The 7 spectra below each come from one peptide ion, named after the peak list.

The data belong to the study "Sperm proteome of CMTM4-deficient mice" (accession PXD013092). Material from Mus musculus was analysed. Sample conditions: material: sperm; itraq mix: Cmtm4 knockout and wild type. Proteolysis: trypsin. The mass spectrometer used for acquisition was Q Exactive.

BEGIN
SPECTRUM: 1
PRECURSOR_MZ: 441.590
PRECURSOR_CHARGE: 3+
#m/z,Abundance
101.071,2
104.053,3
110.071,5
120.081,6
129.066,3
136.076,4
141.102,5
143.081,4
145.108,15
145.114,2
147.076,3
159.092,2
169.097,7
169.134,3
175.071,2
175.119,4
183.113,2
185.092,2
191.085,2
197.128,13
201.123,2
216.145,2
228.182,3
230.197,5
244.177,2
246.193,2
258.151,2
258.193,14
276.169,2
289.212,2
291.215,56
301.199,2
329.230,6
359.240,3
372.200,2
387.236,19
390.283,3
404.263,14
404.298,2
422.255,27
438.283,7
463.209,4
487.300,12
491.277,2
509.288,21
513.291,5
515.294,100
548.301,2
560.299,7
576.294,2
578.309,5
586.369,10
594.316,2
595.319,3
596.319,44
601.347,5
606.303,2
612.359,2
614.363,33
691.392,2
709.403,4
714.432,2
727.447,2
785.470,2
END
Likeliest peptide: (+144.10)-LEQVLSSMK(+144.10)
Est. probability: 0.99
Formula: C52[13C]6H103N13[15N]2O17S; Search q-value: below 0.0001; Precursor neutral mass: 1321.748 Da
Peak identities: {"y1": 291.215, "y2": 422.255, "y3": 509.288, "y4": 596.319, "y5": 709.403, "b1": 258.193, "b2": 387.236, "b3": 515.294, "b4": 614.363, "b5": 727.447, "y3-H2O": 491.277, "y4-H2O": 578.309, "y5-H2O": 691.392, "a1": 230.197, "a2": 359.240, "a3": 487.300, "a4": 586.369, "int. SS-CO": 147.076, "int. SS": 175.071, "int. LS-H2O": 183.113, "int. LS": 201.123, "Imm-Q": 101.071, "Imm-M": 104.053, "intact tag": 145.108}

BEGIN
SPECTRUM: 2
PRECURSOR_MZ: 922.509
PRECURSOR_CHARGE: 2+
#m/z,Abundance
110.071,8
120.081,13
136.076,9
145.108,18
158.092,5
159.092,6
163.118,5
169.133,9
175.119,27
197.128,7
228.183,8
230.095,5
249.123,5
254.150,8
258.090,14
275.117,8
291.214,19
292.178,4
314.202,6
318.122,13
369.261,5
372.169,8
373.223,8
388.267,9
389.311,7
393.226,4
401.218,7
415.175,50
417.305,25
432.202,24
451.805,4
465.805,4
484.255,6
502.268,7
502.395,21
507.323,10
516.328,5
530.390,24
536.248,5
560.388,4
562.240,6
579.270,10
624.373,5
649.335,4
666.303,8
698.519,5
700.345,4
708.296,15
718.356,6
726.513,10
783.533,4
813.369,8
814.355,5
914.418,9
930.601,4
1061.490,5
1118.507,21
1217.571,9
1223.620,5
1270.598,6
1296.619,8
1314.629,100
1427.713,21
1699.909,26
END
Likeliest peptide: (+144.10)-K(+144.10)LPVGFTFSFPC(+57.02)R
Est. probability: 0.99
Formula: C82[13C]6H134N20[15N]2O19S; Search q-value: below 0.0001; Precursor neutral mass: 1843.003 Da
Peak identities: {"y1": 175.119, "y3": 432.202, "y4": 579.270, "y5": 666.303, "y6": 813.369, "y7": 914.418, "y8": 1061.490, "y9": 1118.507, "y10": 1217.571, "y11": 1314.629, "y12": 1427.713, "b1": 417.305, "b2": 530.390, "b4": 726.513, "b5": 783.533, "b6": 930.601, "b6^2": 465.805, "b7^2": 516.328, "y1-NH3": 158.092, "y2-NH3": 318.122, "y3-NH3": 415.175, "y4-NH3": 562.240, "y11-H2O": 1296.619, "b7-H2O^2": 507.323, "b9-H2O^2": 624.373, "a1": 389.311, "a2": 502.395, "a4": 698.519, "int. PV-CO": 169.133, "int. PV": 197.128, "int. PC(+57.02)-CO": 230.095, "int. FT": 249.123, "int. PVG": 254.150, "int. PC(+57.02)": 258.090, "int. PVGF": 401.218, "int. PVGFT": 502.268, "int. PVGFTF": 649.335, "Imm-F": 120.081, "intact tag": 145.108}

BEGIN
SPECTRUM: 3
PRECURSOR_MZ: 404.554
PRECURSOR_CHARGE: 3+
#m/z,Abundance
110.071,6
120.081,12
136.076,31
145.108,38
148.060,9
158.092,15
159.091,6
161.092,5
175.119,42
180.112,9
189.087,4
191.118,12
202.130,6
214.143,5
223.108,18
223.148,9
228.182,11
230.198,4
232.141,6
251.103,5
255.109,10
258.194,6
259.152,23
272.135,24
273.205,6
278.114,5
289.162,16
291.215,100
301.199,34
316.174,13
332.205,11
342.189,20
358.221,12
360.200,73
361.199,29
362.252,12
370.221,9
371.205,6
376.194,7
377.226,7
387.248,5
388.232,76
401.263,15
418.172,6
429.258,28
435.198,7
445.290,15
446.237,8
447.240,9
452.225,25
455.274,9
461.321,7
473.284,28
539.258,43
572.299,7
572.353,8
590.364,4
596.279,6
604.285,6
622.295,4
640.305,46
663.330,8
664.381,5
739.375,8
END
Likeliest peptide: (+144.10)-NTIVTSYNR
Est. probability: 0.99
Formula: C49[13C]3H86N15[15N]O17; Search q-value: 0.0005; Precursor neutral mass: 1210.640 Da
Peak identities: {"y1": 175.119, "y2": 289.162, "y3": 452.225, "y4": 539.258, "y5": 640.305, "y6": 739.375, "b1": 259.152, "b2": 360.200, "b3": 473.284, "b4": 572.353, "y1-NH3": 158.092, "y2-NH3": 272.135, "y3-NH3": 435.198, "y5-H2O": 622.295, "b2-H2O": 342.189, "b3-H2O": 455.274, "a2": 332.205, "a3": 445.290, "int. TS-CO": 161.092, "int. TS": 189.087, "int. SY-CO": 223.108, "int. SY": 251.103, "int. YN": 278.114, "Imm-Y": 136.076, "intact tag": 145.108}

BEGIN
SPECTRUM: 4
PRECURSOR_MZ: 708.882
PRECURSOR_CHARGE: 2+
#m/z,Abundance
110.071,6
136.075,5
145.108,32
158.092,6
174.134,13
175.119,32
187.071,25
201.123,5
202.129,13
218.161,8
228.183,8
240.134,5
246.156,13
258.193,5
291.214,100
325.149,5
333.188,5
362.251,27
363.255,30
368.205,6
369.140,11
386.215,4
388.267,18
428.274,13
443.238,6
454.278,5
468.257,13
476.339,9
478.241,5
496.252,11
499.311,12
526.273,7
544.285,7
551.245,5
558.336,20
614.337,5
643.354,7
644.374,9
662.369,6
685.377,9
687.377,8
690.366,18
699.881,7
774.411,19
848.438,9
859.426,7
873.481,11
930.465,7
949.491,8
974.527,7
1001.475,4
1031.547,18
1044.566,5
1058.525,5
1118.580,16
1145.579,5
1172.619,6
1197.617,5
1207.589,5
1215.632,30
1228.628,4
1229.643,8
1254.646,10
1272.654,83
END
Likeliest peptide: (+144.10)-GPSGTVSEAQLAR
Est. probability: 0.99
Formula: C56[13C]3H101N18[15N]O21; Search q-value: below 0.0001; Precursor neutral mass: 1415.749 Da
Peak identities: {"y1": 175.119, "y2": 246.156, "y5": 558.336, "y6": 687.377, "y7": 774.411, "y8": 873.481, "y9": 974.527, "y10": 1031.547, "y11": 1118.580, "y12": 1215.632, "b1": 202.129, "b3": 386.215, "b4": 443.238, "b5": 544.285, "b6": 643.354, "b8": 859.426, "b9": 930.465, "b10": 1058.525, "y1-NH3": 158.092, "y12-H2O": 1197.617, "b3-H2O": 368.205, "b5-H2O": 526.273, "a1": 174.134, "precursor-H2O^2": 699.881, "intact tag": 145.108}

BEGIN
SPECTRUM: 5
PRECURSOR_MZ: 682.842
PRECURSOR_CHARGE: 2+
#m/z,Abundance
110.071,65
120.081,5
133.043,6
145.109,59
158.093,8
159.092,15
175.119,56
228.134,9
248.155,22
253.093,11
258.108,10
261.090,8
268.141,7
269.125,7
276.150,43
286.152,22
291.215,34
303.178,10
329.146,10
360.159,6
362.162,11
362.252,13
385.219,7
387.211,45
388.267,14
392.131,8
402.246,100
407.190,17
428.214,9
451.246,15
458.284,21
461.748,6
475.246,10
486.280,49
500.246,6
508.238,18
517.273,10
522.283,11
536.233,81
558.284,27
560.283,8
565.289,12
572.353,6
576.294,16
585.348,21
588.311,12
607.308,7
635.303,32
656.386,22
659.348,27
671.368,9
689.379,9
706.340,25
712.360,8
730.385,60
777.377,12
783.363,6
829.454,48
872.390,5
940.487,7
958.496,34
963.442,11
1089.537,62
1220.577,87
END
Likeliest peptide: (+144.10)-MMEVAAADVQR
Est. probability: 0.99
Formula: C53[13C]3H97N16[15N]O18S2; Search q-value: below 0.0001; Precursor neutral mass: 1363.669 Da
Peak identities: {"y1": 175.119, "y2": 303.178, "y3": 402.246, "y4": 517.273, "y5": 588.311, "y6": 659.348, "y7": 730.385, "y8": 829.454, "y9": 958.496, "y10": 1089.537, "b1": 276.150, "b2": 407.190, "b3": 536.233, "b4": 635.303, "b5": 706.340, "b6": 777.377, "b8": 963.442, "y1-NH3": 158.093, "y2-NH3": 286.152, "y3-NH3": 385.219, "y4-NH3": 500.246, "y9-H2O": 940.487, "a1": 248.155, "a3": 508.238, "a4": 607.308, "int. VQ": 228.134, "int. AAD": 258.108, "int. ME": 261.090, "int. AAAD": 329.146, "int. MEV": 360.159, "intact tag": 145.109}

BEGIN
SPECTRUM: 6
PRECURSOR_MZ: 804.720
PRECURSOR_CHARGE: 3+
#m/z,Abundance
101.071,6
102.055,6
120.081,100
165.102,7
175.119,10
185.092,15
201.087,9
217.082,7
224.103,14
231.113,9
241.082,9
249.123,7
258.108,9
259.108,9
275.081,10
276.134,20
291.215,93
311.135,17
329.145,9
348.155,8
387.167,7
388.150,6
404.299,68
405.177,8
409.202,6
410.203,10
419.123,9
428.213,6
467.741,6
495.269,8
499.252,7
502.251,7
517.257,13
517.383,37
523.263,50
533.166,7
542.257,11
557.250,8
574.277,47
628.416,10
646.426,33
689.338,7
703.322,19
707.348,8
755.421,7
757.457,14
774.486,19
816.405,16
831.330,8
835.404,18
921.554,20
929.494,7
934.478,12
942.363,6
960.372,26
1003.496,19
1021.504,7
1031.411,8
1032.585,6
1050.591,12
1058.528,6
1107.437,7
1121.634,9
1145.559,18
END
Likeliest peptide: (+42.01)-AAPSGSVNC(+57.02)EEFAEFQELLK(+144.10)
Est. probability: 0.90
Formula: C103[13C]3H162N25[15N]O36S; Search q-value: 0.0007; Precursor neutral mass: 2411.138 Da
Peak identities: {"y1": 291.215, "y2": 404.299, "y3": 517.383, "y4": 646.426, "y5": 774.486, "y6": 921.554, "y7": 1050.591, "y8": 1121.634, "b2": 185.092, "y4-H2O": 628.416, "y5-NH3": 757.457, "y7-H2O": 1032.585, "y12-NH3^2": 835.404, "int. AE": 201.087, "int. QE": 258.108, "int. NC(+57.02)": 275.081, "int. FQ": 276.134, "int. PSGS": 329.145, "int. EFA": 348.155, "int. EFQ-H2O": 387.167, "int. EFQ": 405.177, "int. C(+57.02)EE": 419.123, "int. PSGSV": 428.213, "int. NC(+57.02)EE": 533.166, "int. PSGSVN": 542.257, "Imm-Q": 101.071, "Imm-E": 102.055, "Imm-F": 120.081}

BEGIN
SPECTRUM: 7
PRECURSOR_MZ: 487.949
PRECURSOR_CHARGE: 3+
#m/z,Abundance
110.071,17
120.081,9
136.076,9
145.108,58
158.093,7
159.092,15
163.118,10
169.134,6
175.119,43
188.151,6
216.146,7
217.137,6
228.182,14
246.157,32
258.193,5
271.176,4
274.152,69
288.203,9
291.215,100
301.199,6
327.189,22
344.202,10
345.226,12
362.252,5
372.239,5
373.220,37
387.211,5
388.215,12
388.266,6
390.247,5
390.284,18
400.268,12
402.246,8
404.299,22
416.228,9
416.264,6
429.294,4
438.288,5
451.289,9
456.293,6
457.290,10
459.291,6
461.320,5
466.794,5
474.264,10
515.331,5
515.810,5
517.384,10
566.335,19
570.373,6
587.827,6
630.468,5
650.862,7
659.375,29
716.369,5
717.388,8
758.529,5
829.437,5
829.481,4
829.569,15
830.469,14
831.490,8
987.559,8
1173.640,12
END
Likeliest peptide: (+144.10)-WTENK(+144.10)LNLR
Est. probability: 0.99
Formula: C60[13C]6H108N18[15N]2O17; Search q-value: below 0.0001; Precursor neutral mass: 1460.825 Da
Peak identities: {"y1": 175.119, "y2": 288.203, "y3": 402.246, "y4": 515.331, "y6^2": 451.289, "y7^2": 515.810, "y8^2": 566.335, "b5^2": 474.264, "b7^2": 587.827, "y1-NH3": 158.093, "y2-NH3": 271.176, "Imm-W": 159.092, "intact tag": 145.108}